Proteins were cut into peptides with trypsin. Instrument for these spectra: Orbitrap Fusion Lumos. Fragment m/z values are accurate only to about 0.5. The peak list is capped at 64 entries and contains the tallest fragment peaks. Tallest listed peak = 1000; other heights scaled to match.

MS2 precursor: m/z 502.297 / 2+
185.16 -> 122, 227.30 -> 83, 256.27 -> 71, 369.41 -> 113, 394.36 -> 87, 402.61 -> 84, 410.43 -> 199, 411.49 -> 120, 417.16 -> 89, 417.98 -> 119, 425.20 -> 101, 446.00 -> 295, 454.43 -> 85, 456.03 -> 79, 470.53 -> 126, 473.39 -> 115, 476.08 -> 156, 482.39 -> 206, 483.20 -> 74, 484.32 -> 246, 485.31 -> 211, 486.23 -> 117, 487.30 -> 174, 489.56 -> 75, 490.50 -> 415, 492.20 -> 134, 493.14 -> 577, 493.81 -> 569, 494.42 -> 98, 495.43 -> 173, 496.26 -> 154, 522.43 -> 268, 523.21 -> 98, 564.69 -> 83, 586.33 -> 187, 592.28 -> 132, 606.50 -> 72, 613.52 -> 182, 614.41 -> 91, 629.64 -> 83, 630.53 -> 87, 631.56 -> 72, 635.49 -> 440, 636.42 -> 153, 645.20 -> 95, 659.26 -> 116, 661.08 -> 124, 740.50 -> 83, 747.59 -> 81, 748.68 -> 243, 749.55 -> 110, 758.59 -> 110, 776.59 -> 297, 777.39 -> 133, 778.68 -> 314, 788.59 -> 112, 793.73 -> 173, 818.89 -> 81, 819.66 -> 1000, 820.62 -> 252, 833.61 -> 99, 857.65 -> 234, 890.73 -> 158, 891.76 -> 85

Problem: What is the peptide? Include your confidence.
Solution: LAALLM[+15.9949]EVK
Est. probability: 99%

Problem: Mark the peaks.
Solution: y(4) 522.43, y(5) 635.49, y(6) 748.68, y(7) 819.66, y(7)^2+ 410.43, y(8) 890.73, y(8)^2+ 446.00, b(2) 185.16, b(3) 256.27, b(4) 369.41, b(5) 482.39, b(7) 758.59, b(8) 857.65, precursor-H2O^2+ 493.14, b(5) 13C 483.20, y(5) 13C 636.42, y(6) 13C 749.55, y(7) 13C 820.62, y(8) 13C 891.76

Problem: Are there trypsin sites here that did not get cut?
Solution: There are none.

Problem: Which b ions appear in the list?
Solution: b2, b3, b4, b5, b7 and b8.

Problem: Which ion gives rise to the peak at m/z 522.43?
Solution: The peak at m/z 522.43 is assigned to y(4), which represents the last 4 residues (MEVK), charge 1+.

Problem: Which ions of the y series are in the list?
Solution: y4, y5, y6, y7 and y8.